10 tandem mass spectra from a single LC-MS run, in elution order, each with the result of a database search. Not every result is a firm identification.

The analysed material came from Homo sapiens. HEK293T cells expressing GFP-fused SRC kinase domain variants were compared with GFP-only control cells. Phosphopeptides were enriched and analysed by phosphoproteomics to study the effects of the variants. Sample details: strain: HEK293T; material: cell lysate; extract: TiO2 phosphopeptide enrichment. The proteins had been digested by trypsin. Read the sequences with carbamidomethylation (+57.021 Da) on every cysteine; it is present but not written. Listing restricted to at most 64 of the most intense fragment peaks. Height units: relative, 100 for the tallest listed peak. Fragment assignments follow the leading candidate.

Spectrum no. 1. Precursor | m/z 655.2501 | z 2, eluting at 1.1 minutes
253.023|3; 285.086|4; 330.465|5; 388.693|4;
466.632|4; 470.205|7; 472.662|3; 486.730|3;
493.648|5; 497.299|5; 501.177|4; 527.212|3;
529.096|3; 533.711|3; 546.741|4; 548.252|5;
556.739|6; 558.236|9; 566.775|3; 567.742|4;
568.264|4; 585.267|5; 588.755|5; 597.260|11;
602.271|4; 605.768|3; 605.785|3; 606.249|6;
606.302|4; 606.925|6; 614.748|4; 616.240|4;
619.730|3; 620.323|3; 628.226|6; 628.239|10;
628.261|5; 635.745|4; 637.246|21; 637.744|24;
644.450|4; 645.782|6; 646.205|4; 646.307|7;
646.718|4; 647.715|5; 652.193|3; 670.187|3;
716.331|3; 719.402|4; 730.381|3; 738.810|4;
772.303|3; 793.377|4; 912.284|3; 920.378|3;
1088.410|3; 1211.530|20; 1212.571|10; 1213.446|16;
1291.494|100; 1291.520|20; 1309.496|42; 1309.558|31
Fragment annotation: y4 (558.236) | precursor (1309.496)
Candidates:
  CKDCGMNCHK (low)

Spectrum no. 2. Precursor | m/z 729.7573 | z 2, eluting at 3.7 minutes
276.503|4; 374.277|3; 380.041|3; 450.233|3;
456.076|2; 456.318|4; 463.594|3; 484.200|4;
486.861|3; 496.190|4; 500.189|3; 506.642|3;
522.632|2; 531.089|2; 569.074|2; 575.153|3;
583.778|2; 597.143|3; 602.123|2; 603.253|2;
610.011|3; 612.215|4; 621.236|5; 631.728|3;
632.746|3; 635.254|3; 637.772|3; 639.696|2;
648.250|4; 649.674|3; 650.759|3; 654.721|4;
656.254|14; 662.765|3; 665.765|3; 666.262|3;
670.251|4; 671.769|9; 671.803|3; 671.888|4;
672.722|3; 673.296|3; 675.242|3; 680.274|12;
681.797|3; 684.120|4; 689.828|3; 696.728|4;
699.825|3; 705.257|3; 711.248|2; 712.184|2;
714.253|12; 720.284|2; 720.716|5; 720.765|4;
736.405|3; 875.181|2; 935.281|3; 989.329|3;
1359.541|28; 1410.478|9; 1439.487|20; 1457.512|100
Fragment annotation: nothing assigned
Candidates: unknown

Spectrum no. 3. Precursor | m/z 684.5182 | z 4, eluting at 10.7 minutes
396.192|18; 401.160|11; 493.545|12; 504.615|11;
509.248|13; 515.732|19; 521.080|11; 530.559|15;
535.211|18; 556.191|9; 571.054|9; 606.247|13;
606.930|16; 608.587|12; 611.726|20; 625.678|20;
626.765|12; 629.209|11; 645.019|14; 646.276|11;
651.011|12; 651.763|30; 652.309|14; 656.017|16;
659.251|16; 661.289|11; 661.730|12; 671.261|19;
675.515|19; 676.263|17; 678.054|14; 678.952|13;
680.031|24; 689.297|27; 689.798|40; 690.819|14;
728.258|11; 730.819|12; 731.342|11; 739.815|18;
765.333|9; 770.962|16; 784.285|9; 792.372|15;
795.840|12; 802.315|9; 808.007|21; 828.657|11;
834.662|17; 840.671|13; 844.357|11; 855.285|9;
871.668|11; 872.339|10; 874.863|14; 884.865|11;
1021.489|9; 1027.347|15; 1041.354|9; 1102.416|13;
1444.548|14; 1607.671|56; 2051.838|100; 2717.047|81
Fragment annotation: y6^2 (396.192) | y12^2 (689.297) | y13^2 (739.815) | y13^3 (493.545) | y14 (1607.671) | b9 (1027.347) | b11^2 (629.209) | y13-18^2 (730.819) | y16-17^2 (874.863) | b7-98^2 (401.160) | b8-98 (872.339) | b10-17^2 (556.191) | b13-98^2 (659.251) | b14-17^2 (728.258) | y12^2 M+1 (689.798)
Candidates:
  DTDS(ph)DREAGTETGGENNDKEEEEK (low)
  DT(ph)DSDREAGTETGGENNDKEEEEK (very low)
Localization is not certain.
Source protein: Histone-lysine N-methyltransferase EZH2 (EZH2, Q15910)
Protein's organism: Homo sapiens

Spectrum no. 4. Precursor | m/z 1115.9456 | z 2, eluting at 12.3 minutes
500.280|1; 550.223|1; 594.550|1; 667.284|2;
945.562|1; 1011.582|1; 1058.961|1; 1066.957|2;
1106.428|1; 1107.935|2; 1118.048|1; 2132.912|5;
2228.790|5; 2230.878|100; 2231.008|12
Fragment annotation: y4 (500.280) | y5 (667.284) | precursor-98^2 (1066.957) | precursor (2230.878)
Candidates:
  GQSQTS(ph)PDHRSDTSS(ph)PEVR (very low)
  GQS(ph)QTSPDHRSDTSS(ph)PEVR (very low)
  GQSQTSPDHRS(ph)DTSS(ph)PEVR (very low)
Localization is not certain.

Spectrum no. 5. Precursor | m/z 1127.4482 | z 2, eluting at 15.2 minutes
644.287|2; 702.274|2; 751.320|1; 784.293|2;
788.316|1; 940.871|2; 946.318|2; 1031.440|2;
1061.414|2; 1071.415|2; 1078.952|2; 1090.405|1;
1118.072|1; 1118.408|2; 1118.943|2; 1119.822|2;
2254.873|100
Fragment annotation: nothing assigned
Candidates: unidentified

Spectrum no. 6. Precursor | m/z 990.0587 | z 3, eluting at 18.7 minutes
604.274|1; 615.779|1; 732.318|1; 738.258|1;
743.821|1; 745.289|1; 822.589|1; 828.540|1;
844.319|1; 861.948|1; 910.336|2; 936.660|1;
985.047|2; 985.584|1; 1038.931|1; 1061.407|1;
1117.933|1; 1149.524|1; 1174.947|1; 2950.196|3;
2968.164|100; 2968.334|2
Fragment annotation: y12^2 (738.258) | y15^2 (910.336) | b7 (732.318) | b20^2 (1117.933) | y14-17^2 (844.319) | y20-17^2 (1174.947) | precursor (2968.164)
Candidates:
  SSLSNNECGSLDKTS(ph)PEM(ox)SNSNNDER (low)
  SSLSNNECGSLDKTSPEM(ox)S(ph)NSNNDER (very low)
  SSLSNNECGSLDKTSPEM(ox)SNS(ph)NNDER (very low)
Localization is not certain.

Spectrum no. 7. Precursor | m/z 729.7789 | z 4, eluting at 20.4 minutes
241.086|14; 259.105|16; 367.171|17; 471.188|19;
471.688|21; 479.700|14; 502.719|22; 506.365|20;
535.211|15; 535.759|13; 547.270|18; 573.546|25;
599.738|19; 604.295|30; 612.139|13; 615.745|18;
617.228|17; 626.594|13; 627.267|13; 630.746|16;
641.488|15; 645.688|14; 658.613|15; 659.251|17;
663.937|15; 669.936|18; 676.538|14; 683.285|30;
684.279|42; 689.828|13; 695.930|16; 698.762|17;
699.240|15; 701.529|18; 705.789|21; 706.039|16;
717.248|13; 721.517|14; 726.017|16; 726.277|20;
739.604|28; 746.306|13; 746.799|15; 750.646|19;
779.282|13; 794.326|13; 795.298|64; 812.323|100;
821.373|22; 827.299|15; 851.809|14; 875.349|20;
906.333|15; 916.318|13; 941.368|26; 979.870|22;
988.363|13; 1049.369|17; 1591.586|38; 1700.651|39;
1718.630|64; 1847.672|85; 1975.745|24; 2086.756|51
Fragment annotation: y5 (547.270) | y6 (604.295) | y7^2 (367.171) | y11^2 (615.745) | y14^2 (795.298) | y15 (1718.630) | y15^3 (573.546) | y16 (1847.672) | y17 (1975.745) | y17^2 (988.363) | y17^3 (659.251) | b6 (683.285) | b7 (812.323) | b8 (941.368) | b8^2 (471.188) | b9^2 (535.211) | b10^2 (599.738) | b13^2 (779.282) | y10-98^2 (502.719) | y14-98^2 (746.306) | y16-98^2 (875.349) | y17-17^2 (979.870) | y18-18 (2086.756) | b7-18 (794.326) | b8^2 M+1 (471.688)
Candidates:
  MHDGELEEQEEDDEKSDS(ph)EGGDLDK (low)
  MHDGELEEQEEDDEKS(ph)DSEGGDLDK (very low)
Localization is not certain.
Source protein: Midasin (MDN1, Q9NU22)
Protein's organism: Homo sapiens

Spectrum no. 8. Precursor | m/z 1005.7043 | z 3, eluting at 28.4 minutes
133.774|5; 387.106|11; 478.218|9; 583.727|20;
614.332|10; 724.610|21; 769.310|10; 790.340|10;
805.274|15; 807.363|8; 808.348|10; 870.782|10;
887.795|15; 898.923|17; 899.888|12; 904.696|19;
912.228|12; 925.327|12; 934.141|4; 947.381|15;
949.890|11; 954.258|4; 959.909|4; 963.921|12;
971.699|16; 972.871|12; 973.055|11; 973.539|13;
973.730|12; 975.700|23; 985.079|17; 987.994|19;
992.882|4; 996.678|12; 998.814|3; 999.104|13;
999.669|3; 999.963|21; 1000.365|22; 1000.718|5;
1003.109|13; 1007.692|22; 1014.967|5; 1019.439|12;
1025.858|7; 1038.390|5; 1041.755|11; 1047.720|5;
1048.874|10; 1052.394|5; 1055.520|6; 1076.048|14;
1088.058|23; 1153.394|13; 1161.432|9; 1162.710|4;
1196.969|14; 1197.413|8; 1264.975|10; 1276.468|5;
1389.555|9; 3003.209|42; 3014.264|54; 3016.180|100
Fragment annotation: y4 (478.218) | y7 (808.348) | y9 (1052.394) | y10^2 (583.727) | y13^2 (769.310) | b15^2 (925.327) | y19-17^2 (1161.432) | b8-98 (807.363) | b19-17^2 (1153.394) | precursor-98^3 (973.055)
Candidates:
  HSTS(ph)PSLDSEY(ph)NEELNEDDSQSDEK (very low)
  HSTS(ph)PSLDS(ph)EYNEELNEDDSQSDEK (very low)
  HS(ph)TSPSLDSEY(ph)NEELNEDDSQSDEK (very low)
  HSTSPS(ph)LDSEY(ph)NEELNEDDSQSDEK (very low)
Localization is not certain.

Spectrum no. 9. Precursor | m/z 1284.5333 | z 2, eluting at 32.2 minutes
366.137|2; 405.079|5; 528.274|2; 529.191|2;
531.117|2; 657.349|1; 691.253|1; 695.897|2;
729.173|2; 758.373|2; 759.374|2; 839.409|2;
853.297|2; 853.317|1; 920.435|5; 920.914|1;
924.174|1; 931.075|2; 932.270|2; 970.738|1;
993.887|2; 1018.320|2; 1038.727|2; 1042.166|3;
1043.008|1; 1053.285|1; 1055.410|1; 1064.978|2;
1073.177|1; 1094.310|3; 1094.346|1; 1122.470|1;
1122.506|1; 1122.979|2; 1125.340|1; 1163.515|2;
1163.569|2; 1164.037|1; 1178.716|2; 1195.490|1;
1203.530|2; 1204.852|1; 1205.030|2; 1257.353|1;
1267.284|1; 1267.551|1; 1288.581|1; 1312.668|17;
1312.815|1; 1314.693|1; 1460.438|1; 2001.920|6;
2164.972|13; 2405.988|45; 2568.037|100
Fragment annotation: nothing assigned
Candidates: no confident match

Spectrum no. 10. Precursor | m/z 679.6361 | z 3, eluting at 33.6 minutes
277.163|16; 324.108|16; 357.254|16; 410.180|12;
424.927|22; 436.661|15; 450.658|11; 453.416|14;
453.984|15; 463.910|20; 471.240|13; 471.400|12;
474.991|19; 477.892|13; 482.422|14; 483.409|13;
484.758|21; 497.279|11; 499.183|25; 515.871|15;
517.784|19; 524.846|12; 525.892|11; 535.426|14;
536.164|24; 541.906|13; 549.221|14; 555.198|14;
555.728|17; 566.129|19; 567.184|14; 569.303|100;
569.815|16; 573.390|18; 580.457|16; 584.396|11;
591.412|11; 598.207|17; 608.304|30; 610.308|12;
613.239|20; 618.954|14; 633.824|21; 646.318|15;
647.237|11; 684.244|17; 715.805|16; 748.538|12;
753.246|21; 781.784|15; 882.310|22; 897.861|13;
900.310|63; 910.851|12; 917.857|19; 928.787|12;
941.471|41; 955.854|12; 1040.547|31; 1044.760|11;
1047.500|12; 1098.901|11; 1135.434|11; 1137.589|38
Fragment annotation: y5 (608.304) | y8 (941.471) | y8^2 (471.240) | y9 (1040.547) | y10 (1137.589) | y10^2 (569.303) | y11^2 (633.824) | b6 (684.244) | b8 (900.310) | b8^2 (450.658) | b9^2 (499.183) | b7-18 (753.246) | b8-18 (882.310) | b11-18 (1135.434)
Candidates:
  RSDS(ph)ASSEPVGIYQGFEK (low)
  RS(ph)DSASSEPVGIYQGFEK (very low)
  RSDSAS(ph)SEPVGIYQGFEK (very low)
Localization is not certain.
Source protein: Protein kinase C delta type (PRKCD, Q05655)
Protein's organism: Homo sapiens